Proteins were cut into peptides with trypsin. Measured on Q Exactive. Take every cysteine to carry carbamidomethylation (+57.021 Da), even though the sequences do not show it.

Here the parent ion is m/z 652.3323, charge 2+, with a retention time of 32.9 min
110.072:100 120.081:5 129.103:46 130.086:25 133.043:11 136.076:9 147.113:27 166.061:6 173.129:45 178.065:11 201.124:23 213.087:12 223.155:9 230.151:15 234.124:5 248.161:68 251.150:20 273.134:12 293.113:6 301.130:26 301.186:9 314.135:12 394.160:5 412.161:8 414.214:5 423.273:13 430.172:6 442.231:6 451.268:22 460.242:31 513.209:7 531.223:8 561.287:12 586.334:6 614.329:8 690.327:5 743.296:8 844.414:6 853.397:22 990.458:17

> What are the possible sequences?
{"SLLHYETPDTK": "high"}

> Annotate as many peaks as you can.
110.072: immonium H; 129.103: y1-H2O; 130.086: y1-NH3; 136.076: immonium Y; 147.113: y1; 173.129: a2; 201.124: b2; 213.087: int PD; 223.155: int LH-CO; 230.151: y2-H2O; 248.161: y2; 251.150: int LH; 273.134: int HY-CO; 293.113: int YE; 301.130: int HY; 314.135: int TPD; 394.160: int YET; 412.161: int HYE-H2O; 414.214: int LHY; 423.273: a4; 430.172: int HYE; 442.231: y4-H2O; 451.268: b4; 460.242: y4; 531.223: int HYET; 561.287: y5; 586.334: a5; 614.329: b5; 690.327: y6; 844.414: b7; 853.397: y7; 990.458: y8

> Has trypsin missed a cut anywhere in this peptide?
It has none.

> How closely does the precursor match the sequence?
We calculate m/z 652.3301, so the error is +3.4 ppm.